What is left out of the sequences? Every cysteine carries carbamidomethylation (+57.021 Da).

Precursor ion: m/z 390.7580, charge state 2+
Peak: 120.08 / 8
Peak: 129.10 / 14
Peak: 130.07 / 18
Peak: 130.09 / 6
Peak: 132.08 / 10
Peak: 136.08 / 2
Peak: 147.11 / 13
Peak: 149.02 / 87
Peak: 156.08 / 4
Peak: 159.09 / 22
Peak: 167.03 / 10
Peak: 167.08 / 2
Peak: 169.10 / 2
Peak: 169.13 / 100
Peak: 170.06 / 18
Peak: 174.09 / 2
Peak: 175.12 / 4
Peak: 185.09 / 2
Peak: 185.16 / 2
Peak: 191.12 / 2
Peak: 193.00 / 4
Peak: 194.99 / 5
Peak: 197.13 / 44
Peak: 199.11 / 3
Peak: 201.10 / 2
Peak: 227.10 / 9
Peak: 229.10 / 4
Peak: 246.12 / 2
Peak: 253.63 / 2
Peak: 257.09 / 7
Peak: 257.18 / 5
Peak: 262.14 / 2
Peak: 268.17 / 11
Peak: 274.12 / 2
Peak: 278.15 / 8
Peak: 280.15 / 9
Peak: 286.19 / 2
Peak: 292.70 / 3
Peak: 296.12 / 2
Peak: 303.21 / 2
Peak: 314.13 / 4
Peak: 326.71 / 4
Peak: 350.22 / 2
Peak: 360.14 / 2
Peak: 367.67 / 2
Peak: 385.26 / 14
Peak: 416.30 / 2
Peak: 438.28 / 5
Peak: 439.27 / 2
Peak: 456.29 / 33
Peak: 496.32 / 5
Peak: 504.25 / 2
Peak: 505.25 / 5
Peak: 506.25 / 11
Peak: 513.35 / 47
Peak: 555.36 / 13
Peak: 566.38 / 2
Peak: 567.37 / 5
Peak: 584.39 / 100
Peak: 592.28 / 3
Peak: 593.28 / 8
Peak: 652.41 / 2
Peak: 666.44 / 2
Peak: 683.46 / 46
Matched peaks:
147.11	y1
303.21	y2
416.30	y3
513.35	y4
257.18	y4^2+
584.39	y5
292.70	y5^2+
683.46	y6
197.13	b2
268.17	b3
129.10	y1-H2O
130.09	y1-NH3
286.19	y2-NH3
496.32	y4-NH3
666.44	y6-NH3
169.13	a2
169.10	internal AP
438.28	internal APLR
Peptide: PVAPLRK, probability 99%
Modifications: none
Molecular formula: C36H65N11O8
Theoretical neutral mass: 779.5018 Da
Error: -0.4 ppm
Cleavages seen: 6 of 6
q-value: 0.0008
Protein: Complement C1s subcomponent (C1S, P09871)
Location: 588-594
Taxon: Homo sapiens
Stretches of unproven order: none

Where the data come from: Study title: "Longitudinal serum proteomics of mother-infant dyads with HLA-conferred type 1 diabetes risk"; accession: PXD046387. The sample was taken from Homo sapiens. The proteins had been digested by trypsin. The measurements used Q Exactive HF as the mass spectrometer and HCD for fragmentation.